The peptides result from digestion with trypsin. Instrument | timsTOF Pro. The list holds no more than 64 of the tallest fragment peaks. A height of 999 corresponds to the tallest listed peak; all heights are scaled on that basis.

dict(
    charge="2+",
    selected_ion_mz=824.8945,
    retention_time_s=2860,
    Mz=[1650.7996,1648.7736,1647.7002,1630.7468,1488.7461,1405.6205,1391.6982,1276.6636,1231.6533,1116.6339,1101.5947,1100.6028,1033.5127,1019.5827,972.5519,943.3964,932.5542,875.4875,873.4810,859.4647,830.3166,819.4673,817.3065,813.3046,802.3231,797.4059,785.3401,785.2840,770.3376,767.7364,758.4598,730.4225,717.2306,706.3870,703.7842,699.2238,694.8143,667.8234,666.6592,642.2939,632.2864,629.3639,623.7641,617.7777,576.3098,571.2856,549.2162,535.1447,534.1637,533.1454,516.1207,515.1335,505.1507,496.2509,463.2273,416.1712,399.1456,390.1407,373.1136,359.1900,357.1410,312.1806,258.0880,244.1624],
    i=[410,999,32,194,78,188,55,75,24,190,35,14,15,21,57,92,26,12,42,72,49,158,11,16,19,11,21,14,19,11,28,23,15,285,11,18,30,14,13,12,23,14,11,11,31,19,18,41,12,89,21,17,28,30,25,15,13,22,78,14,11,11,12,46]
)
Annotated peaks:
y2	244.1624
y3	359.1900
y4	496.2509
y6	706.3870
y7	819.4673
y8	932.5542
y9	1019.5827
y10	1116.6339
y11	1276.6636
y12	1391.6982
y13	1488.7461
b2	258.0880
b3	373.1136
b4	533.1454
b6	717.2306
b7	830.3166
b8	943.3964
b12	1405.6205
b4-H2O	515.1335
b6-H2O	699.2238
a4	505.1507
a7	802.3231
p	1648.7736
PLHD internal	463.2273
Interpretation: C[+57.0215]PDC[+57.0215]PSLLPLHDPK
Confidence: very high
Close rivals: none
Modified residues: carbamidomethylation on C1 and carbamidomethylation on C4
Precursor error: -0.3 ppm
Backbone bonds with an ion: 11 of 13
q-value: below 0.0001
Stretches of unproven order: P9-L10, P13-K14